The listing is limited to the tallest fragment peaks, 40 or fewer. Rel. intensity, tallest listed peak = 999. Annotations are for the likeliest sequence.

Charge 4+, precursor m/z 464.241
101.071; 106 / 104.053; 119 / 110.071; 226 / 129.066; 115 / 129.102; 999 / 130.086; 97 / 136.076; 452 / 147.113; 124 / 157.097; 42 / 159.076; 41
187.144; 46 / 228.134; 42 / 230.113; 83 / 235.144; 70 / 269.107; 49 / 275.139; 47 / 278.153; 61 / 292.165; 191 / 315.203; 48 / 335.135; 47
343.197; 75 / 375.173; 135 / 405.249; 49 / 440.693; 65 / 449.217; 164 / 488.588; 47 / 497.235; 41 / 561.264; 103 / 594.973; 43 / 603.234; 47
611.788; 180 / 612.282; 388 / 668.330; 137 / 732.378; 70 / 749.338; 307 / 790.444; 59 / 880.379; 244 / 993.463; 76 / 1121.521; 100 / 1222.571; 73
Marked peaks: 101.07 a2 | 104.05 M immonium | 110.07 H immonium | 129.07 b2 | 129.10 y1-H2O | 130.09 y1-NH3 | 136.08 Y immonium | 147.11 y1 | 157.10 int GV | 159.08 int TG | 228.13 b3 | 230.11 int TGA | 269.11 int MH | 278.15 y2 | 292.17 int YK | 335.14 int YGN | 343.20 int LTGA | 375.17 y6++ | 405.25 int YKL | 440.69 y7++ | 449.22 y4 | 488.59 y13+++ | 497.24 y8++ | 561.26 y10++ | 594.97 y16+++ | 611.79 y11++ | 612.28 y5 | 668.33 y12++ | 732.38 y13++ | 749.34 y6 | 790.44 b8 | 880.38 y7 | 993.46 y8 | 1121.52 y10 | 1222.57 y11
First choice: AGVYKLTGAIMHYGNMK, almost certain
Calculated monoisotopic mass: 1852.9328 Da
Intensity explained: 95%
Backbone bonds with an ion: 15 of 16
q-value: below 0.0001
Protein's organism: Homo sapiens
Neutral mass: 1852.935 Da
Residues whose order the peaks leave open: G14-N15

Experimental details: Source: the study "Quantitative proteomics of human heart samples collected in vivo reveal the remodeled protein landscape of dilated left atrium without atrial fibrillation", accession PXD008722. The sample was sourced from Homo sapiens. Proteolytic enzyme: trypsin. Acquisition details: instrument Q Exactive, fragmentation HCD.